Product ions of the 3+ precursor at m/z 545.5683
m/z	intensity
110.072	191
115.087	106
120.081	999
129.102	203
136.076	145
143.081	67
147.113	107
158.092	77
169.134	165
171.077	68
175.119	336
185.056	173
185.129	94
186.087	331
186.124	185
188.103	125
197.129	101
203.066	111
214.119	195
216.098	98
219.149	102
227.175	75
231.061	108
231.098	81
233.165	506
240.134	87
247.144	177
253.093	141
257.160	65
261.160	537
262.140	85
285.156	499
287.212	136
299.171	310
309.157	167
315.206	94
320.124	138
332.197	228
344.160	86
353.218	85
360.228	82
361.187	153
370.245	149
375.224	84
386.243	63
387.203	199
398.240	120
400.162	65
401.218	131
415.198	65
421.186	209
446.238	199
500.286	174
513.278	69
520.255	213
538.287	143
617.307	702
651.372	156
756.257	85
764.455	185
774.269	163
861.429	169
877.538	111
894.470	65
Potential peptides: {"DDGSFHDPFPVMDR": 0.90}
Mods: none
Molecular formula: C71H99N19O24S
Mass error: -0.0 ppm
Share of listed intensity explained: 32%
Bond coverage: 6 of 13
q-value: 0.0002
Observed mass: 1633.683 Da
Stretches of unproven order: G3-D7, P8-F9, M12-D13
Assignments: 110.072 [imm H] | 120.081 [imm F] | 158.092 [y1-NH3] | 175.119 [y1] | 203.066 [a2] | 231.061 [b2] | 309.157 [y5^2+] | 400.162 [int(FHD)] | 421.186 [y3] | 520.255 [y4] | 617.307 [y5] | 756.257 [b7-H2O] | 774.269 [b7] | 861.429 [y7]

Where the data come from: Proteolysis: trypsin. Data were collected on Q Exactive HF-X.